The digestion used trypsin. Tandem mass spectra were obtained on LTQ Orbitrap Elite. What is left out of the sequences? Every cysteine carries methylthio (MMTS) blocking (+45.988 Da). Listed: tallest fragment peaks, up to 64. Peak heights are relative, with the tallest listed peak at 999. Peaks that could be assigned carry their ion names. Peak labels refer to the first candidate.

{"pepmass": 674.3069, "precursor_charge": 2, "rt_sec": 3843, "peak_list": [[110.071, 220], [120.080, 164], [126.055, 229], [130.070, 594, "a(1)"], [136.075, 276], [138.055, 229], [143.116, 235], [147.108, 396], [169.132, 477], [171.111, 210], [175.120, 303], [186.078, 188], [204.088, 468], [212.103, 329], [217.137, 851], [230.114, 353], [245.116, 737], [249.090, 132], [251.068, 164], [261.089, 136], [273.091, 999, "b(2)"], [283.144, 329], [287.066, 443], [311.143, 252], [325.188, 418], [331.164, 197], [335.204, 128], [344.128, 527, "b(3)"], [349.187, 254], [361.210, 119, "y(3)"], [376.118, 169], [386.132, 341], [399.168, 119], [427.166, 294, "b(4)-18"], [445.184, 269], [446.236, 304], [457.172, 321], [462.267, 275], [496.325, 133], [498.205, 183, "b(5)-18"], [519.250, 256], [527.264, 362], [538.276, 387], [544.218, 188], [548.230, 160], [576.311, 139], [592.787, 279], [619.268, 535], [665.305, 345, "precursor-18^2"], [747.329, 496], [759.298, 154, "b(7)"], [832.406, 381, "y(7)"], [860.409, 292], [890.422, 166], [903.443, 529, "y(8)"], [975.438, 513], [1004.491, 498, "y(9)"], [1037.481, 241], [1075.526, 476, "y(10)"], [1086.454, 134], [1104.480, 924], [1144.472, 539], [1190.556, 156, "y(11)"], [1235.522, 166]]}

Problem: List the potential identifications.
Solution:
  [Delta:H(2)C(2)]-MDATANEVEDVK, probability 0.90

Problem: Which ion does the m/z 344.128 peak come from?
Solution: Peak m/z 344.128 -> b(3): the first 3 residues (MDA), charge 1+.

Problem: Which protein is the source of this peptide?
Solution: protein disulfide-isomerase (HPBE_LOCUS6202, A0A183FHF8), residues 461 to 472.

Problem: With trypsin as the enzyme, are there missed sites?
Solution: No.

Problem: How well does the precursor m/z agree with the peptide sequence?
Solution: Calc. m/z 674.3085, error -2.3 ppm.